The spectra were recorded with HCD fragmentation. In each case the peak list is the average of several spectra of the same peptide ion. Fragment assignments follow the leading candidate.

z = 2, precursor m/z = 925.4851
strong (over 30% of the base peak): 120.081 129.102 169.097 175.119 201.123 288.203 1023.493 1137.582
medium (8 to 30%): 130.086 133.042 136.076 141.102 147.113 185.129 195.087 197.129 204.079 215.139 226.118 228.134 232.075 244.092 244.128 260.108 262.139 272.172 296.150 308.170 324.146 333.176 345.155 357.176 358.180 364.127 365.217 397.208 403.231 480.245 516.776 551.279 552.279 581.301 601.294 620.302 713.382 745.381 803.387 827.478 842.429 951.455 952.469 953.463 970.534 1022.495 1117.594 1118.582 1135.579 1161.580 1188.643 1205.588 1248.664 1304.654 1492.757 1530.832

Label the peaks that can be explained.
y1 +R 175.12
y2 +L 288.20
y3 +D 403.23
y6 +NID 745.38
y7 +P 842.43
y8 +K 970.53
y9 +F 1117.59
y10 +A 1188.64
b2 +IA 185.13
b3 +C(cam) 345.16
immonium F 120.08
immonium C(cam) 133.04
y9 M+1 1118.58

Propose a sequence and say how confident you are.
IAC(cam)FGLAFKPNIDDLR
P(correct): 99%

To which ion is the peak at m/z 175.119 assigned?
That's y1 at m/z 175.119, in other words the last residue (R), charge 1+.

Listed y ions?
y1, y2, y3, y6, y7, y8, y9 and y10.

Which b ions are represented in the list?
b2 and b3.